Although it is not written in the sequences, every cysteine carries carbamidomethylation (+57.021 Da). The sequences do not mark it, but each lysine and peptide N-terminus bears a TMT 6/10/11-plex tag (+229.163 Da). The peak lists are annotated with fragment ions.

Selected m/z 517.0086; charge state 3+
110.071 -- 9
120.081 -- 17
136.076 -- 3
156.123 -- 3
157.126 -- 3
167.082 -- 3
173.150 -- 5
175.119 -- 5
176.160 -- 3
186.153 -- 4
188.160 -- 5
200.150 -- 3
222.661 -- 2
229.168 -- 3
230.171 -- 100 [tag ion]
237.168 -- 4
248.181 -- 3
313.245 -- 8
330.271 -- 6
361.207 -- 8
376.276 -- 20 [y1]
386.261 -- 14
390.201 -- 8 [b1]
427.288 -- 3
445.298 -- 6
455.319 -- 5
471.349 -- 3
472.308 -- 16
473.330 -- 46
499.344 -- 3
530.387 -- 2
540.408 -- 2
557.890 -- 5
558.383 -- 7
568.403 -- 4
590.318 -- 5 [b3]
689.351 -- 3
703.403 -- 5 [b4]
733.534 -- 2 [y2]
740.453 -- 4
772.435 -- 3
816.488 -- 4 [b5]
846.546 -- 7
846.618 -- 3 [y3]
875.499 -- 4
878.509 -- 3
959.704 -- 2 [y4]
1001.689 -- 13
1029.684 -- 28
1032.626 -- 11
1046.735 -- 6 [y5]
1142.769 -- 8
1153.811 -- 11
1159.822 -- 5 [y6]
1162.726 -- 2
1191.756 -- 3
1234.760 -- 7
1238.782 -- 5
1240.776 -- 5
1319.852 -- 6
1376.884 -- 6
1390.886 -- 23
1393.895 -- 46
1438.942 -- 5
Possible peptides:
- CLSLIKK (90%)
Monoisotopic mass: 1548.0042 Da
Matched intensity: 28%
Taxon: Homo sapiens
Neutral mass: 1548.004 Da

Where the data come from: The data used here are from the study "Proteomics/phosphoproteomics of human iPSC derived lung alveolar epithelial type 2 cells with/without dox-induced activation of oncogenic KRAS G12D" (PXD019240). The biological material was derived from Homo sapiens. Sample conditions: strain: iPSC line with NKX2-1 GFP and SFTPC tdTomato reporters; material: iPSC-derived alveolar epithelial type 2 cells; genotype: doxycycline-inducible KRAS G12D in AAVS1; extract: whole proteome; tmt mix: doxycycline vs vehicle. The digest was prepared with trypsin. The spectra were recorded on Q Exactive HF-X. These are deconvoluted peaks, so an ion of higher charge, the precursor included, can appear at its 1+ m/z.